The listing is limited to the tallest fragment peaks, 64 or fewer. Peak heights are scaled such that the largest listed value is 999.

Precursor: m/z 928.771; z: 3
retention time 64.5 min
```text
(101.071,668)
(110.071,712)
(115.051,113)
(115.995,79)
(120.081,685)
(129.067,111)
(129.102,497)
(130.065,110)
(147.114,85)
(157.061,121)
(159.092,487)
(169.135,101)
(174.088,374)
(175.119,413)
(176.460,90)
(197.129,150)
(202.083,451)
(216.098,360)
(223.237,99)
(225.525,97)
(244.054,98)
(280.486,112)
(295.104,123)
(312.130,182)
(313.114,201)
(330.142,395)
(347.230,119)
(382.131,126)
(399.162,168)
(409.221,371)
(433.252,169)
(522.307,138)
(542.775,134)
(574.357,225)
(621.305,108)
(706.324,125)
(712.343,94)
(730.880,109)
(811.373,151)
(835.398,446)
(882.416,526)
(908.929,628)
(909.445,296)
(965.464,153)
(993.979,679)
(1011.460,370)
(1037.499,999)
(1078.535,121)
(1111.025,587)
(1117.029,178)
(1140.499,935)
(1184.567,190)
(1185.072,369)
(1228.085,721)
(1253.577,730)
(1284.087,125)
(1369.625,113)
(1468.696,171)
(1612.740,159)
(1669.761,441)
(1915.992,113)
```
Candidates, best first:
* NSQSFFSGLFGGSSKIEEAC[Carbamidomethyl]EIYAR (confidence 99%)
PTMs: carbamidomethylation on C20 | Elemental formula: C122H182N32O41S | Calculated monoisotopic mass: 2783.2861 Da | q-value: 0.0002 | Neutral mass: 2783.291 Da
Annotated peaks: 175.119: y1, 409.221: y3, 522.307: y4, 811.373: y6, 882.416: y7, 1011.460: y8, 1140.499: y9, 1253.577: y10, 1468.696: y12, 1612.740: y14, 1669.761: y15, 835.398: y15^2, 908.929: y16^2, 965.464: y17^2, 993.979: y18^2, 1037.499: y19^2, 1111.025: y20^2, 1184.567: y21^2, 1228.085: y22^2, 202.083: b2, 330.142: b3, 312.130: b3-18, 313.114: b3-17, 399.162: b4-18, 174.088: a2, 115.051: int. GG, 216.098: int. SQ, 101.071: Imm-Q, 120.081: Imm-F, 1185.072: y21^2+i

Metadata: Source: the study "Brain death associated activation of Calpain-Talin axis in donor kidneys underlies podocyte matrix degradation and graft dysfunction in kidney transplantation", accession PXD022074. The sample analysed here came from Homo sapiens. The sample: run type: fraction series; material: kidney cortex biopsy, pooled; fraction: gel slice 17. Proteins were subjected to digestion with trypsin. What were the spectra measured on? Q Exactive HF.